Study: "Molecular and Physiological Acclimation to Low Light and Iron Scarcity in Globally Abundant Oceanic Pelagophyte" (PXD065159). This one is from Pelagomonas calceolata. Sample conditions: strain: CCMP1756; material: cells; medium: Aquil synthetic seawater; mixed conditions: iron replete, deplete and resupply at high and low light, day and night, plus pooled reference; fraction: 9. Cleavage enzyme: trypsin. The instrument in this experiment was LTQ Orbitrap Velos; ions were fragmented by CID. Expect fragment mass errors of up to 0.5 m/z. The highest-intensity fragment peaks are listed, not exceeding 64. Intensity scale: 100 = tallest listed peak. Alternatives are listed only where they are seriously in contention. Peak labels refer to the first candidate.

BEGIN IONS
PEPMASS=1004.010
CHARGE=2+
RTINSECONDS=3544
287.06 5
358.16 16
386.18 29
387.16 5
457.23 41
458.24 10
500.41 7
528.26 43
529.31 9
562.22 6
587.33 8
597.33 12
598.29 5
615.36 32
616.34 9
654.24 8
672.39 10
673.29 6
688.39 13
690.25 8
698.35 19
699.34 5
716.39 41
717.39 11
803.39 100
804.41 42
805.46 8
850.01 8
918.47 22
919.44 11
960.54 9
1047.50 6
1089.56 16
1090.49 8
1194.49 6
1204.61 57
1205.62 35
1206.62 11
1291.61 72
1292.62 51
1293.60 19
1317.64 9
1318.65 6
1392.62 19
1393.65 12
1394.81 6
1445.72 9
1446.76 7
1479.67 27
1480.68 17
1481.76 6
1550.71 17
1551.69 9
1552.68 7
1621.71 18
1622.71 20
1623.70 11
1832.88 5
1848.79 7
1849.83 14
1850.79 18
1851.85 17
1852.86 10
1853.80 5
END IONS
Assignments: 287.06 = b1+; 358.16 = a2+; 386.18 = b2+; 387.16 = b2+ iso1; 457.23 = b3+ or y3-H2O+; 500.41 = a4+; 528.26 = b4+; 529.31 = b4+ iso1; 562.22 = y4+; 587.33 = a5+; 597.33 = b5-H2O+; 598.29 = b5-H2O+ iso1; 615.36 = b5+; 616.34 = b5+ iso1; 672.39 = y5-H2O+; 688.39 = a6+; 690.25 = y5+; 698.35 = b6-H2O+; 716.39 = b6+; 717.39 = b6+ iso1; 803.39 = y6+; 804.41 = y6+ iso1; 918.47 = y7+; 919.44 = y7+ iso1; 960.54 = b8+; 1047.50 = y8+; 1089.56 = b9+; 1090.49 = b9+ iso1; 1194.49 = y9+; 1204.61 = b10+; 1205.62 = b10+ iso1; 1291.61 = y10+; 1292.62 = y10+ iso1; 1317.64 = b11+; 1318.65 = b11+ iso1; 1392.62 = y11+; 1393.65 = y11+ iso1; 1445.72 = b12+; 1446.76 = b12+ iso1; 1479.67 = y12+; 1480.68 = y12+ iso1; 1550.71 = y13+; 1551.69 = y13+ iso1; 1621.71 = y14+; 1622.71 = y14+ iso1; 1832.88 = b15+
Best candidate: [TMT6plex]-GVAASTPFEDIQSNWR [very high, 99%]
Elemental formula: C86[13C]4H136N23[15N]O28 | Calculated mass: 2006.0060 Da | Explained intensity: 84% | Backbone bonds with an ion: 13 of 15 | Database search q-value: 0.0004 | Observed mass: 2006.005 Da | Stretches of unproven order: S13-W15